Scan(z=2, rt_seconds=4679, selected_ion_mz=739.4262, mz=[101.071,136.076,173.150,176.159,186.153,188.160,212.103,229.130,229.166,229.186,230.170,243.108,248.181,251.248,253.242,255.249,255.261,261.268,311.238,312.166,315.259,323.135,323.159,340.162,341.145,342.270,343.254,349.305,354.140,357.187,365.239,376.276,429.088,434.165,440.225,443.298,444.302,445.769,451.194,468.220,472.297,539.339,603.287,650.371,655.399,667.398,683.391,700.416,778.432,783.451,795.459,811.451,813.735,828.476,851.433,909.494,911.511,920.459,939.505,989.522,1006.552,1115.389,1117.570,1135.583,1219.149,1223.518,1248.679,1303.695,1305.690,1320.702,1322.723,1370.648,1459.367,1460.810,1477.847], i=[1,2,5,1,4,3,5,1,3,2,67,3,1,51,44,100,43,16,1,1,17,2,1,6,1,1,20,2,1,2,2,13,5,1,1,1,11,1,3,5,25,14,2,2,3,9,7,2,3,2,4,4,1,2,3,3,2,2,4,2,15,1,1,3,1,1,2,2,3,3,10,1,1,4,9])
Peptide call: [TMT6plex]-LEPNQQYK[TMT6plex] (confident, 99%)
Elemental formula: C61[13C]8H110N14[15N]2O19
Error: +2.5 ppm
Intensity explained: 42%
Backbone bonds with an ion: 7 of 7
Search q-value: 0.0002
Source protein: Cytochrome c oxidase subunit NDUFA4 (A0A3Q2CG28)
Residues: 59-66
Order taken from the database: none
Identified fragments:
| m/z | ion |
|---|---|
| 101.071 | imm Q |
| 136.076 | imm Y |
| 230.170 | whole tag |
| 315.259 | a1 |
| 323.135 | int. EPN-H2O |
| 340.162 | int. PNQ |
| 341.145 | int. EPN |
| 343.254 | b1 |
| 376.276 | y1 |
| 444.302 | a2 |
| 468.220 | int. PNQQ |
| 472.297 | b2 |
| 539.339 | y2 |
| 650.371 | y3-NH3 |
| 655.399 | a4 |
| 667.398 | y3 |
| 683.391 | b4 |
| 778.432 | y4-NH3 |
| 783.451 | a5 |
| 795.459 | y4 |
| 811.451 | b5 |
| 909.494 | y5 |
| 911.511 | a6 |
| 939.505 | b6 |
| 989.522 | y6-NH3 |
| 1006.552 | y6 |
| 1477.847 | precursor |

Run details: Organism: Cyprinodon variegatus. Conditions of this sample: run type: fraction series; material: liver; sex: male; TMT mix: 5 ethinyl estradiol 100 ng/L pools and 5 solvent control (DMSO) pools; time: 7 days exposure. Cleavage enzyme: trypsin. The peptides were measured on LTQ Orbitrap Elite.